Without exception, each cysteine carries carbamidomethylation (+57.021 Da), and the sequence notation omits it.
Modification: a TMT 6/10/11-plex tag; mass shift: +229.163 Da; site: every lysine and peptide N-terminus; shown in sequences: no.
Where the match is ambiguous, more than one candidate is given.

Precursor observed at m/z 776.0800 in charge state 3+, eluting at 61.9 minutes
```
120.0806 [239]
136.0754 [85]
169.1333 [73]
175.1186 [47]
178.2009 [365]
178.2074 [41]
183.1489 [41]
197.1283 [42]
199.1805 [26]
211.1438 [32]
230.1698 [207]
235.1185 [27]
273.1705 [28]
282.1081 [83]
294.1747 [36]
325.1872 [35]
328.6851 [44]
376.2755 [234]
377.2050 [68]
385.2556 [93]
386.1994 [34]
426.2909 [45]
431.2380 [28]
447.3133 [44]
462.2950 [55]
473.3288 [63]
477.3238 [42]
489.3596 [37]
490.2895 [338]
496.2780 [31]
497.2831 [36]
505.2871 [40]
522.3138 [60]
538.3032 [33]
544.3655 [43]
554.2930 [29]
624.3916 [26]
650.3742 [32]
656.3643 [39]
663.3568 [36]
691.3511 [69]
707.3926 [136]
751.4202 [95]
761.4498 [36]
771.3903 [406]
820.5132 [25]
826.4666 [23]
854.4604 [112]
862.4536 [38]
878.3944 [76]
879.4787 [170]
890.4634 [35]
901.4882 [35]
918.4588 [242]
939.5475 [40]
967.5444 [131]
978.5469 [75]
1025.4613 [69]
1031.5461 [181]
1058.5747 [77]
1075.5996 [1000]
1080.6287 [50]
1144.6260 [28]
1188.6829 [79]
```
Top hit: M[+15.9949]IP[+15.9949]CDFLIPVQTQHPIR
Confidence: low
Neutral mass: 2325.218 Da
Peak annotations: y1 +R (175.12), y3 +PI (385.26), y4 +H (522.31), y5 +Q (650.37), y6 +T (751.42), y7 +Q (879.48), y8 +V (978.55), y9 +P (1075.60), y9++ (538.30), y10 +I (1188.68), y14++ (862.45), b1 +M[+15.9949] (377.21), b2 +I (490.29), b5 +P[+15.9949]CD (878.39), b6 +F (1025.46), y4-NH3 (505.29), y7-H2O++ (431.24), y9-NH3 (1058.57), b2-CH4SO (426.29), a2 (462.30), int(PV-CO) (169.13), int(IP-CO) (183.15), int(PV) (197.13), int(IP) (211.14), int(HP) (235.12), int(PVQ) (325.19), int(PVQTQ) (554.29), int(PVQTQH) (691.35), immonium F (120.08), tag ion (230.17)

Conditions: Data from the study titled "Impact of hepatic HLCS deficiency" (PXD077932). organism=Mus musculus. Proteolytic enzyme: trypsin. Which instrument and fragmentation? Orbitrap Fusion Lumos and HCD.